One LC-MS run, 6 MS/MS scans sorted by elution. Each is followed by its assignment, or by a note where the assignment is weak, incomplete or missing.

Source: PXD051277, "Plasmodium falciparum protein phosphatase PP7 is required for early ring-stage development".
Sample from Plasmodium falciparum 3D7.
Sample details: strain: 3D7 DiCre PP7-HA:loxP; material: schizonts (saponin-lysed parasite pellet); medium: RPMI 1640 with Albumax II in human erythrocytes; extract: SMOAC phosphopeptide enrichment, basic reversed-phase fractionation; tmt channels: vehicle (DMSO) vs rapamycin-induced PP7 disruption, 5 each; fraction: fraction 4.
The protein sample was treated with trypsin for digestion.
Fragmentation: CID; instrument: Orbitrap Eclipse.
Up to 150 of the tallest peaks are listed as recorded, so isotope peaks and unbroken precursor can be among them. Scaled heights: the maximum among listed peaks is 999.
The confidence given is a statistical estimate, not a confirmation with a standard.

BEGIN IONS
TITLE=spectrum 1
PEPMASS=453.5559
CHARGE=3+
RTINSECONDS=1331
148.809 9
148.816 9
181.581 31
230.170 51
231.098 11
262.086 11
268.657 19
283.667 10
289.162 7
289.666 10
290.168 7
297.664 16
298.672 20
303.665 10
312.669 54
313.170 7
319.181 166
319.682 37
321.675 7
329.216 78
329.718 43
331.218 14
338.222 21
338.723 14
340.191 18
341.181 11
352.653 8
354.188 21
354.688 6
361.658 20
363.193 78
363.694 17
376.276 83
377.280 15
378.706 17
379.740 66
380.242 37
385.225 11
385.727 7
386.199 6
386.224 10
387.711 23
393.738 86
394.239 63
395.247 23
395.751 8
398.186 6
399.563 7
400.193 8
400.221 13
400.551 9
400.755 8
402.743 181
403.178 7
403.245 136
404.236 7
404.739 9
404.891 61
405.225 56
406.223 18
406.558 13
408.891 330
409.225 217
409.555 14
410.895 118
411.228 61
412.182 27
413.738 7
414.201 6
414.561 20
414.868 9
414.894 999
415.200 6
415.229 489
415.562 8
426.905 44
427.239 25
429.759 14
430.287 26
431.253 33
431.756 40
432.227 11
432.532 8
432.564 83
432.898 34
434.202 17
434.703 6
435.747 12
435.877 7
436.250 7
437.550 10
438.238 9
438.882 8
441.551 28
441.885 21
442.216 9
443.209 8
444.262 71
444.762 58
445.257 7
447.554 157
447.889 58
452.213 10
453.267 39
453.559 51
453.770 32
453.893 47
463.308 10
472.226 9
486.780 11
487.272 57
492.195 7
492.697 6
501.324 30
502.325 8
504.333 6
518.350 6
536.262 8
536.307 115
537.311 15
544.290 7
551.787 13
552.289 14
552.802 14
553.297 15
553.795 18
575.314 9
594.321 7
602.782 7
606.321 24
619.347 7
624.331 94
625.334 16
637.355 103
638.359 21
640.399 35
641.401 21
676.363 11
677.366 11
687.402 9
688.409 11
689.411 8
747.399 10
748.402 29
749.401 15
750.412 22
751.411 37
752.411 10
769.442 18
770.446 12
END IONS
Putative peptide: [TMT6plex]-S[Phospho]STHTC[Carbamidomethyl]K[TMT6plex], probability 0.45; or [TMT6plex]-SS[Phospho]THTC[Carbamidomethyl]K[TMT6plex], probability 0.40; or [TMT6plex]-SST[Phospho]HTC[Carbamidomethyl]K[TMT6plex], probability 0.15
The site of the modification is ambiguous.
Taxon: Plasmodium falciparum
Ion assignments (first sequence):
230.170,whole tag
268.657,y2 2+
312.669,b4-H3PO4 2+
313.170,b4-H3PO4 2+ iso1
319.181,y3 2+
319.682,y3 2+ iso1
352.653,b4-H2O 2+
361.658,b4 2+
363.193,b5-H3PO4 2+
363.694,b5-H3PO4 2+ iso1
376.276,y1
377.280,y1 iso1
378.706,y4-H2O 2+
387.711,y4 2+
403.178,b5-H2O 2+
412.182,b5 2+
438.238,y5 2+
443.209,b6-H3PO4 2+
447.554,prec-H2O 3+
447.889,prec-H2O 3+ iso1
453.559,prec 3+
453.893,prec 3+ iso1
487.272,b3-H3PO4
492.195,b6 2+
492.697,b6 2+ iso1
536.307,y2
537.311,y2 iso1
619.347,y3-H2O
624.331,b4-H3PO4
625.334,b4-H3PO4 iso1
637.355,y3
638.359,y3 iso1

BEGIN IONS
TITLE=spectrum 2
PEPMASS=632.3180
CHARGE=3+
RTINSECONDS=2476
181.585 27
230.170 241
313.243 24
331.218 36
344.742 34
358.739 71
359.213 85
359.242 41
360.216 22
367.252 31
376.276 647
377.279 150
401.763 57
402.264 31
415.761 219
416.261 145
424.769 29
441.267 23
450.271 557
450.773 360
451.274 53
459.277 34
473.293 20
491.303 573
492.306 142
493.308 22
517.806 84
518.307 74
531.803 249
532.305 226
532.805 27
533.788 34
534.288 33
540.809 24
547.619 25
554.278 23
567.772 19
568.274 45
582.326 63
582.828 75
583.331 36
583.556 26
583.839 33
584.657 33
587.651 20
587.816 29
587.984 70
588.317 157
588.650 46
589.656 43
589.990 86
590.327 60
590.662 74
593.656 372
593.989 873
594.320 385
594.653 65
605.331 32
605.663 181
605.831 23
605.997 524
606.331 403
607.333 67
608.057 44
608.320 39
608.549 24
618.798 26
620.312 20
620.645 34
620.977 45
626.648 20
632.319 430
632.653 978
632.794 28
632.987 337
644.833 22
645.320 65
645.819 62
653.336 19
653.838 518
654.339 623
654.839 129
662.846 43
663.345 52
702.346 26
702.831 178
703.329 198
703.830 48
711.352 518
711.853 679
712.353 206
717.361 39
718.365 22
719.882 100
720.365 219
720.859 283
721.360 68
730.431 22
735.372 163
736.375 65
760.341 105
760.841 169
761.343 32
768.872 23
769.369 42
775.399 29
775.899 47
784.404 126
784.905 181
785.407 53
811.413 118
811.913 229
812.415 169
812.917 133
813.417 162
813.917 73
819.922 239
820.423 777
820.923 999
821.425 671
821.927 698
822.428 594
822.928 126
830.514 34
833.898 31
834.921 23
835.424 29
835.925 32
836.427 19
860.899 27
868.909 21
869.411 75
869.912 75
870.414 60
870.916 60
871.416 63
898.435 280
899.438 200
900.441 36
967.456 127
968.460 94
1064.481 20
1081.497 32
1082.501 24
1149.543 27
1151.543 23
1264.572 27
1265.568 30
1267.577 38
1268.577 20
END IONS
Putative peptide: [TMT6plex]-EK[TMT6plex]NS[Phospho]YEDDK[TMT6plex], probability 0.99
Precursor mass error: -0.4 ppm | Bonds covered: 7 of 8 | Taxon: Plasmodium falciparum
Ion assignments:
230.170,whole tag
331.218,a1
358.739,b2 2+
359.213,b1
359.242,b2 2+ iso1
360.216,b1 iso1
376.276,y1
377.279,y1 iso1
415.761,b3 2+
416.261,b3 2+ iso1
450.271,b4-H3PO4 2+
450.773,b4-H3PO4 2+ iso1
451.274,b4-H3PO4 2+ iso2
473.293,y2-H2O
491.303,y2
492.306,y2 iso1
493.308,y2 iso2
531.803,b5-H3PO4 2+
532.305,b5-H3PO4 2+ iso1
532.805,b5-H3PO4 2+ iso2
588.317,y3-H2O
626.648,prec-NH3 3+
632.319,prec 3+
653.838,b7-H3PO4 2+
654.339,b7-H3PO4 2+ iso1
654.839,b7-H3PO4 2+ iso2
702.831,b7 2+
703.329,b7 2+ iso1
703.830,b7 2+ iso2
711.352,b8-H3PO4 2+
711.853,b8-H3PO4 2+ iso1
712.353,b8-H3PO4 2+ iso2
717.361,y4-H2O
718.365,y4-H2O iso1
719.882,y8-H3PO4 2+
735.372,y4
736.375,y4 iso1
760.341,b8 2+
760.841,b8 2+ iso1
761.343,b8 2+ iso2
768.872,y8 2+
769.369,y8 2+ iso1
830.514,b3
898.435,y5
899.438,y5 iso1
900.441,y5 iso2
967.456,y6-H3PO4
968.460,y6-H3PO4 iso1
1081.497,y7-H3PO4
1082.501,y7-H3PO4 iso1

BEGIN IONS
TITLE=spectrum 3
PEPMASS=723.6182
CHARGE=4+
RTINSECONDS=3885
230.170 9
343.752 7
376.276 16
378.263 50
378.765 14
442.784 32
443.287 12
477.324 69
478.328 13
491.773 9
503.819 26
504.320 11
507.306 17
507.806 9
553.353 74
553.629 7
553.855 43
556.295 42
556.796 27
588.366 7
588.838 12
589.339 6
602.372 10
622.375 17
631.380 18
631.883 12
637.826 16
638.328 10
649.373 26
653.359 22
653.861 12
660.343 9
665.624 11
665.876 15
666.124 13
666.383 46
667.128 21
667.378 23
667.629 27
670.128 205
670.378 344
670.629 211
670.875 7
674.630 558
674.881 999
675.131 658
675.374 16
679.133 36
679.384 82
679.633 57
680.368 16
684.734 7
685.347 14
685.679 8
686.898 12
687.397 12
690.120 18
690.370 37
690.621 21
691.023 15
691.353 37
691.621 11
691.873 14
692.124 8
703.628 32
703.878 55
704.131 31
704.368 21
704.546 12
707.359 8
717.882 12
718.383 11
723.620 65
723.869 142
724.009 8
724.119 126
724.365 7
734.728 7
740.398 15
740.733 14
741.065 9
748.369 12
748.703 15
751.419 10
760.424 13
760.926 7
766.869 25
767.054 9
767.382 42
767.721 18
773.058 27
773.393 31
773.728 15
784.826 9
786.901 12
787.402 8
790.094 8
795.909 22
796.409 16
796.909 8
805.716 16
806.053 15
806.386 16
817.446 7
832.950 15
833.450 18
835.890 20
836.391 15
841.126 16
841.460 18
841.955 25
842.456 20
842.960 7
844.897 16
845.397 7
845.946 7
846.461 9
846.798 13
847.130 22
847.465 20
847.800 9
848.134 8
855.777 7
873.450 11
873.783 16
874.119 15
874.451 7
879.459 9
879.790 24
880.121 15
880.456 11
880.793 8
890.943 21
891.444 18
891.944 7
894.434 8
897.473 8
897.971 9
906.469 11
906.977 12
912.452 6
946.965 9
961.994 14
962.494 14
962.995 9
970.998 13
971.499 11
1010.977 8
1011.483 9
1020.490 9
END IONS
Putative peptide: [TMT6plex]-VK[TMT6plex]S[Phospho]EEYEESS[Phospho]VK[TMT6plex]GDTK[TMT6plex], probability 0.60; or [TMT6plex]-VK[TMT6plex]S[Phospho]EEYEES[Phospho]SVK[TMT6plex]GDTK[TMT6plex], probability 0.30
The site of the modification is ambiguous.
Taxon: Plasmodium falciparum
Ion assignments (first sequence):
230.170,whole tag
343.752,b2 2+
376.276,y1
378.263,b3-H3PO4 2+
378.765,b3-H3PO4 2+ iso1
442.784,b4-H3PO4 2+
443.287,b4-H3PO4 2+ iso1
477.324,y2
478.328,y2 iso1
491.773,b4 2+
503.819,y5 2+
504.320,y5 2+ iso1
507.306,b5-H3PO4 2+
507.806,b5-H3PO4 2+ iso1
553.353,y6 2+
553.855,y6 2+ iso1
556.295,b5 2+
556.796,b5 2+ iso1
588.838,b6-H3PO4 2+
589.339,b6-H3PO4 2+ iso1
631.380,y8-H3PO4 2+
631.883,y8-H3PO4 2+ iso1
637.826,b6 2+
638.328,b6 2+ iso1
649.373,y4
653.359,b7-H3PO4 2+
653.861,b7-H3PO4 2+ iso1
680.368,y8 2+
717.882,b8-H3PO4 2+
718.383,b8-H3PO4 2+ iso1
723.620,prec 4+
723.869,prec 4+ iso1
724.119,prec 4+ iso2
724.365,prec 4+ iso3
748.369,b12 3+
748.703,b12 3+ iso1
760.424,y10-H3PO4 2+
760.926,y10-H3PO4 2+ iso1
766.869,b8 2+
767.382,b13 3+
767.721,b13 3+ iso1
805.716,b14 3+
806.053,b14 3+ iso1
806.386,b14 3+ iso2
841.955,y11-H3PO4 2+
842.456,y11-H3PO4 2+ iso1
842.960,y11-H3PO4 2+ iso2
844.897,b10-H3PO4 2+
845.397,b10-H3PO4 2+ iso1
890.943,y11 2+
891.444,y11 2+ iso1
891.944,y11 2+ iso2
894.434,b11-H3PO4 2+
906.469,y12-H3PO4 2+
906.977,y12-H3PO4 2+ iso1
970.998,y13-H3PO4 2+
971.499,y13-H3PO4 2+ iso1
1010.977,y13-H2O 2+
1011.483,y13-H2O 2+ iso1

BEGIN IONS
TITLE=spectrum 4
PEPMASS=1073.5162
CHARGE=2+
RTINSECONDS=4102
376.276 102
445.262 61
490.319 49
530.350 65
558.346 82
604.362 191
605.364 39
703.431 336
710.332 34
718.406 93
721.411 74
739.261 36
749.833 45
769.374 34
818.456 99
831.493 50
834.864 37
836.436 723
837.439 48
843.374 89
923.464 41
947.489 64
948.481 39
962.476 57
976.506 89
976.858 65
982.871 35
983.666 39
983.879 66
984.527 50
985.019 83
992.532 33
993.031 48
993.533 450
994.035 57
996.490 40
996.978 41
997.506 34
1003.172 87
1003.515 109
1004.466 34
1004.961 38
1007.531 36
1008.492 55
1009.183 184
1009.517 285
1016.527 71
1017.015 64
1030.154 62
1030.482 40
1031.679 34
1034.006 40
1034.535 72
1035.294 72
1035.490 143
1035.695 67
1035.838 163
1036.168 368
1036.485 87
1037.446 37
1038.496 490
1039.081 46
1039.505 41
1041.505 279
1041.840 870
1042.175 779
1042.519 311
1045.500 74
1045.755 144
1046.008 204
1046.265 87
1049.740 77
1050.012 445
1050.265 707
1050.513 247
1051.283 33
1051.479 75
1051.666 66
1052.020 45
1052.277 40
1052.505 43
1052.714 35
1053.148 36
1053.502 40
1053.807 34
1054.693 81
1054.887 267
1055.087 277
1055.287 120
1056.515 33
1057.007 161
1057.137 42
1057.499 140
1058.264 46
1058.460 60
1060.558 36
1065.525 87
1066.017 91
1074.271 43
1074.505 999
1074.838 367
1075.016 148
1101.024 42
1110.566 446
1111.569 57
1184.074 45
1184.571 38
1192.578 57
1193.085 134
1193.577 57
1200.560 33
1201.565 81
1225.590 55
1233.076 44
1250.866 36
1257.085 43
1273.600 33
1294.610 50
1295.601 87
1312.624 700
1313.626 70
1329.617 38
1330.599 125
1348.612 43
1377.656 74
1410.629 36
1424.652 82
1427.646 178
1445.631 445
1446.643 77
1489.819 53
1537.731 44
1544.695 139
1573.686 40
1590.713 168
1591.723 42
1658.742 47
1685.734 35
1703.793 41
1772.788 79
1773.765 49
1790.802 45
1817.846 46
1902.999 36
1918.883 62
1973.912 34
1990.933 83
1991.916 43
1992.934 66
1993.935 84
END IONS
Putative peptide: [TMT6plex]-SM[Oxidation]DS[Phospho]NIIINNDNNK[TMT6plex], probability 0.50; or [TMT6plex]-S[Phospho]M[Oxidation]DSNIIINNDNNK[TMT6plex], probability 0.40
The site of the modification is ambiguous.
Taxon: Plasmodium falciparum
Ion assignments (first sequence):
376.276,y1
490.319,y2
604.362,y3
605.364,y3 iso1
1060.558,y7
1295.601,b9-H2O
1410.629,b10-NH3
1427.646,b10

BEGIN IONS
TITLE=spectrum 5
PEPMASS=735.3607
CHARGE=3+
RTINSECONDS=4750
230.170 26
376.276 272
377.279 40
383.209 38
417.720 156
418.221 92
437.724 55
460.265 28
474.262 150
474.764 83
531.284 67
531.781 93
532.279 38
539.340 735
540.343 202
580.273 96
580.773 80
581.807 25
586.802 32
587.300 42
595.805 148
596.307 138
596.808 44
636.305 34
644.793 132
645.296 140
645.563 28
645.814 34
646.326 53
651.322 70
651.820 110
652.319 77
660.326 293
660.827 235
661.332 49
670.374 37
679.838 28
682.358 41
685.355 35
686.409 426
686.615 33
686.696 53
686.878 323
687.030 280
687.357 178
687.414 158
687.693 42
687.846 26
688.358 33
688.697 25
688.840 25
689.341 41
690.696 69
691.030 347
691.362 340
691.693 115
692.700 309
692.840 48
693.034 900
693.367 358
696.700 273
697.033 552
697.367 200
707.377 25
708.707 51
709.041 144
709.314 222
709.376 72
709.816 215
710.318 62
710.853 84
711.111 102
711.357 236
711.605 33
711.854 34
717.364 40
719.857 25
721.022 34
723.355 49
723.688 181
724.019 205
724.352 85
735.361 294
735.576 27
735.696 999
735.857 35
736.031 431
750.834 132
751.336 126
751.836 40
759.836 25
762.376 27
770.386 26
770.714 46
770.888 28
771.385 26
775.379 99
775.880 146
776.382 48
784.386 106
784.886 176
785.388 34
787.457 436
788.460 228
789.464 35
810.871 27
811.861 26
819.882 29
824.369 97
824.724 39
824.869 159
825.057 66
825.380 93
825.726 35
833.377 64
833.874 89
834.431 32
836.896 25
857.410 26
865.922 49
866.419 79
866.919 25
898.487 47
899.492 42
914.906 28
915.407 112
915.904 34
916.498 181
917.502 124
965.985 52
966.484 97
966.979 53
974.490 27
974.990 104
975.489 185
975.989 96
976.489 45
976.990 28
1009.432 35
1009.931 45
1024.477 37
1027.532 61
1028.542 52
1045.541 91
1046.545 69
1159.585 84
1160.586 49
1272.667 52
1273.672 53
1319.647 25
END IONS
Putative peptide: [TMT6plex]-ERYSS[Phospho]LNEETFYK[TMT6plex], probability 0.95
Precursor mass error: -0.1 ppm | Bonds covered: 9 of 12 | Taxon: Plasmodium falciparum
Ion assignments:
230.170,whole tag
376.276,y1
377.279,y1 iso1
383.209,b4 2+
417.720,b5-H3PO4 2+
418.221,b5-H3PO4 2+ iso1
474.262,b6-H3PO4 2+
474.764,b6-H3PO4 2+ iso1
531.284,b7-H3PO4 2+
539.340,y2
540.343,y2 iso1
580.273,b7 2+
580.773,b7 2+ iso1
595.805,b8-H3PO4 2+
596.307,b8-H3PO4 2+ iso1
596.808,b8-H3PO4 2+ iso2
644.793,b8 2+
645.296,b8 2+ iso1
660.326,b9-H3PO4 2+
660.827,b9-H3PO4 2+ iso1
661.332,b9-H3PO4 2+ iso2
686.409,y3
709.314,b9 2+
709.816,b9 2+ iso1
710.318,b9 2+ iso2
710.853,b10-H3PO4 2+
735.361,prec 3+
750.834,b10-H2O 2+
751.336,b10-H2O 2+ iso1
751.836,b10-H2O 2+ iso2
759.836,b10 2+
784.386,b11-H3PO4 2+
784.886,b11-H3PO4 2+ iso1
785.388,b11-H3PO4 2+ iso2
787.457,y4
788.460,y4 iso1
789.464,y4 iso2
824.369,b11-H2O 2+
824.869,b11-H2O 2+ iso1
833.377,b11 2+
833.874,b11 2+ iso1
834.431,b5-H3PO4
865.922,b12-H3PO4 2+
866.419,b12-H3PO4 2+ iso1
866.919,b12-H3PO4 2+ iso2
898.487,y5-H2O
899.492,y5-H2O iso1
914.906,b12 2+
916.498,y5
917.502,y5 iso1
1027.532,y6-H2O
1028.542,y6-H2O iso1
1045.541,y6
1046.545,y6 iso1
1159.585,y7
1160.586,y7 iso1
1272.667,y8
1273.672,y8 iso1
1319.647,b9-H3PO4

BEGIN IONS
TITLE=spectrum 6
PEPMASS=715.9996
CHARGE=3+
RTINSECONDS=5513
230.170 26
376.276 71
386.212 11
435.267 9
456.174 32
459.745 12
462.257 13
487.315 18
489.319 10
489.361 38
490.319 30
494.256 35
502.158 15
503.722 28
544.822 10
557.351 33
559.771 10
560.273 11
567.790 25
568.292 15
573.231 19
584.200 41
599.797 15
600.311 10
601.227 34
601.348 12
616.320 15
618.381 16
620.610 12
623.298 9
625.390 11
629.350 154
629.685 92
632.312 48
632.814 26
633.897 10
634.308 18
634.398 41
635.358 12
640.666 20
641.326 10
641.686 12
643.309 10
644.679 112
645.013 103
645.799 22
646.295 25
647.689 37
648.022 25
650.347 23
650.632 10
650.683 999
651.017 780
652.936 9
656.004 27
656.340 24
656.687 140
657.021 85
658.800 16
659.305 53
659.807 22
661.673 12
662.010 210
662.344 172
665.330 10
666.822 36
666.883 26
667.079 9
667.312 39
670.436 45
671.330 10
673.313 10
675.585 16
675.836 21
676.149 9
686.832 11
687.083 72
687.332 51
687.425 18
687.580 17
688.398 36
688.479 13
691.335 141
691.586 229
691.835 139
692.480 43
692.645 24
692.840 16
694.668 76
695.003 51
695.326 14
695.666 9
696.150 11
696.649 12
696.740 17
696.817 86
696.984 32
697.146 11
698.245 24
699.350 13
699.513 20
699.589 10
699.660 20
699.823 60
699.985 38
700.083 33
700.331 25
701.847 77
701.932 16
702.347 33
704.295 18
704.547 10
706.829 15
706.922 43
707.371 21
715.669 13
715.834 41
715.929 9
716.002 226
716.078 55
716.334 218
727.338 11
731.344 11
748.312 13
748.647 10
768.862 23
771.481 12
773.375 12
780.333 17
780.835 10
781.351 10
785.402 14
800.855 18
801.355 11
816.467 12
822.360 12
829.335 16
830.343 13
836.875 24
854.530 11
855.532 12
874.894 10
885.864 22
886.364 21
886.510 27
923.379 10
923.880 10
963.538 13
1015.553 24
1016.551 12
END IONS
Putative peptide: [TMT6plex]-TRHM[Oxidation]FS[Phospho]FES[Phospho]EIK[TMT6plex], probability 0.90
Precursor mass error: -0.1 ppm | Bonds covered: 5 of 11 | Taxon: Plasmodium falciparum
Ion assignments:
230.170,whole tag
376.276,y1
386.212,b4 2+
459.745,b5 2+
489.361,y2
494.256,b6-H3PO4 2+
567.790,b7-H3PO4 2+
568.292,b7-H3PO4 2+ iso1
632.312,b8-H3PO4 2+
632.814,b8-H3PO4 2+ iso1
694.668,prec-CH4SO 3+
695.003,prec-CH4SO 3+ iso1
716.002,prec 3+
716.334,prec 3+ iso1
780.333,b10-H3PO4 2+
780.835,b10-H3PO4 2+ iso1
781.351,y10-H3PO4 2+
785.402,y4
816.467,y5-H3PO4
836.875,b11-H3PO4 2+
885.864,b11 2+
886.364,b11 2+ iso1
963.538,y6-H3PO4